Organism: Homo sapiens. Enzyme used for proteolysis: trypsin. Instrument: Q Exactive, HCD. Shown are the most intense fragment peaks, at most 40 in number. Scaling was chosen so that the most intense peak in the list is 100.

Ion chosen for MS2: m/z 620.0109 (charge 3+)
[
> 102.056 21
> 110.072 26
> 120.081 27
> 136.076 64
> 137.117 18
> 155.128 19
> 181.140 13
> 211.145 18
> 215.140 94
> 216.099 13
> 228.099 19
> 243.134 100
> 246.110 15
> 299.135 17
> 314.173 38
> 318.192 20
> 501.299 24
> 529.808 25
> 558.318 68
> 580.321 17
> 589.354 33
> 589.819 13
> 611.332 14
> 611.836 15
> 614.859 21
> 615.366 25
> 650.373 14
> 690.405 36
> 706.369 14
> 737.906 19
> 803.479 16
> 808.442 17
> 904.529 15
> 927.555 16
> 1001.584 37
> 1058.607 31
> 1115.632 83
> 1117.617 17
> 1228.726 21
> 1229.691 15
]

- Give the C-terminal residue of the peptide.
  Arginine, R.

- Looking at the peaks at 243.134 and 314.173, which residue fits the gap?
  The spacing of 71.039 matches alanine (A), whose residue mass is 71.037.

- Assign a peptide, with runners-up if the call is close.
  LEAASSALGGPTLTHAVTR[+6.0201]
Match confidence: high, 99%

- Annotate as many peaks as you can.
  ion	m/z
y1	181.140
y5	589.354
y6	690.405
y7	803.479
y8	904.529
y9	1001.584
y9²⁺	501.299
y10	1058.607
y10²⁺	529.808
y11	1115.632
y11²⁺	558.318
y12	1228.726
y12²⁺	614.859
y13²⁺	650.373
y17²⁺	808.442
b2	243.134
b3	314.173
a2	215.140
internal ASS-H2O	228.099
internal ASS	246.110
E immonium	102.056
H immonium	110.072
y12²⁺ 13C	615.366

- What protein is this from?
  Ubiquitin carboxyl-terminal hydrolase 24 (USP24, Q9UPU5), residues 877 to 895.

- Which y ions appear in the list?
  y1, y5, y6, y7, y8, y9, y10, y11, y12, y13 and y17.